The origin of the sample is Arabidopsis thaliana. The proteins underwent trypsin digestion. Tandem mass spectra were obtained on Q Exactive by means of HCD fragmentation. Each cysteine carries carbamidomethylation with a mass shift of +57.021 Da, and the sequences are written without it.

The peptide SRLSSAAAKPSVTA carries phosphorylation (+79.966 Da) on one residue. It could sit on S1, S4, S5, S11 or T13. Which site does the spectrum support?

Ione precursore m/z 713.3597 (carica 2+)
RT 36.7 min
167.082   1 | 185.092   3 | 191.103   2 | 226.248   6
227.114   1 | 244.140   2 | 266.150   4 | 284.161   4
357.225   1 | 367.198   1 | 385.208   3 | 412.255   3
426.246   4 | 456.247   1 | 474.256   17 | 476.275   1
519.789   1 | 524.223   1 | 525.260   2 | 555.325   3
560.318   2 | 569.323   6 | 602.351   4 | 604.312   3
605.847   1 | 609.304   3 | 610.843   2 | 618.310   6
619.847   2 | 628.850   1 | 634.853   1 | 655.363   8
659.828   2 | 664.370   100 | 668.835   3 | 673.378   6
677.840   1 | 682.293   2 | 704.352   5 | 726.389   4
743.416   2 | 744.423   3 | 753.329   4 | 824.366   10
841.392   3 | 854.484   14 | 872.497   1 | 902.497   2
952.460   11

The location is S4: SRLS(ph)SAAAKPSVTA. On the basis of b4 at 524.223 and y10 at 902.497, the site that fits is S4, not S5. Ion(s) b2 at 244.140 and b3 at 357.225: match for S4, no match for S1. When tested against y5 at 474.256, b8 at 824.366 and b9 at 952.460, the placement at S4 holds and the placement at S11 does not.

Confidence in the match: 0.99
Peaks accounted for:
664.370 precursor-H3PO4(2+)
474.256 y5
854.484 b9-H3PO4
952.460 b9
824.366 b8
618.310 b12(2+)
569.323 b12-H3PO4(2+)
704.352 precursor-H2O(2+)
726.389 b8-H3PO4
284.161 internal PSV
426.246 b4-H3PO4
753.329 b7
602.351 y6
266.150 internal PSV-H2O
412.255 internal KPSV
668.835 b13(2+)
385.208 internal PSVT
744.423 y8
185.092 internal PS
609.304 b12-H2O(2+)
902.497 y10
659.828 b13-H2O(2+)
619.847 b13-H3PO4(2+)
682.293 b6
191.103 y2
525.260 b10(2+)
244.140 b2
227.114 b2-NH3
519.789 b11-H3PO4(2+)
524.223 b4
357.225 b3
476.275 b10-H3PO4(2+)
167.082 internal PS-H2O
456.247 y5-H2O